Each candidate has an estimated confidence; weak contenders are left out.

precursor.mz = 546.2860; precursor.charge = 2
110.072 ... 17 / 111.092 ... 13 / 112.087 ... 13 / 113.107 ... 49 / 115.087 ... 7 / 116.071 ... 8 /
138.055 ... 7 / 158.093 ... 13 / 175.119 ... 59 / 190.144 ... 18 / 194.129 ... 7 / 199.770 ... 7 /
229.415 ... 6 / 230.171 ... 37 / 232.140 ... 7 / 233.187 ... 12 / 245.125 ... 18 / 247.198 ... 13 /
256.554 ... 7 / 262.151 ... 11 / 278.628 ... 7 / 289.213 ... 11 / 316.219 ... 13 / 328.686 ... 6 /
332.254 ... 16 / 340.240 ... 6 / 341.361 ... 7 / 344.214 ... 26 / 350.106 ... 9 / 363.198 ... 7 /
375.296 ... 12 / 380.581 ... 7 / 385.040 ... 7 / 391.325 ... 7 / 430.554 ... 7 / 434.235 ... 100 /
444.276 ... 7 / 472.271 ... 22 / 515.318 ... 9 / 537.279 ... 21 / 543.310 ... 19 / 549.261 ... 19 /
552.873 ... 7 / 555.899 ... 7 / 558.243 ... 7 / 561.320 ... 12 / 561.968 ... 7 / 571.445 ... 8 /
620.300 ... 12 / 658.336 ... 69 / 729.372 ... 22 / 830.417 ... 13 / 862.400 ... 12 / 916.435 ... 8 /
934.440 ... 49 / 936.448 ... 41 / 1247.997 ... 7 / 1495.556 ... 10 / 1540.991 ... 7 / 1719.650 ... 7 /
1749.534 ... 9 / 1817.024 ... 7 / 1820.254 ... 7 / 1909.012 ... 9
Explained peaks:
  175.119 y(1) +R
  262.151 y(2) +S
  363.198 y(3) +T
  434.235 y(4) +A
  549.261 y(5) +N[Deamidated]
  620.300 y(6) +A
  344.214 b(1) +[TMT6plex]-N
  472.271 b(2) +Q
  543.310 b(3) +A
  658.336 b(4) +N[Deamidated]
  729.372 b(5) +A
  830.417 b(6) +T
  158.093 y(1)-17
  245.125 y(2)-17
  316.219 a(1)
  444.276 a(2)
  515.318 a(3)
  537.279 precursor-18(2+)
  112.087 imm R-17
  230.171 tag ion
Peptide candidates:
- [TMT6plex]-NQAN[Deamidated]ATSR - 99%
Chemical formula: C40[13C]4H75N14[15N]O17 | Mass error: +0.4 ppm | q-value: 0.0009 | Source protein: UDP-N-acetylmuramoylalanine--D-glutamate ligase (murD, Q31MM2) | Neutral mass: 1090.557 Da | Residues the ladder does not order: none

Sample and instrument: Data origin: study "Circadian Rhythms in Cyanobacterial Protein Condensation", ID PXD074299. Species: Synechococcus elongatus PCC 7942 = FACHB-805. Sample conditions: strain: PCC 7942; time: dawn; extract: soluble supernatant fraction. The peptides come from proteins digested with trypsin. The instrument was Orbitrap Fusion Lumos, and the fragmentation method was HCD.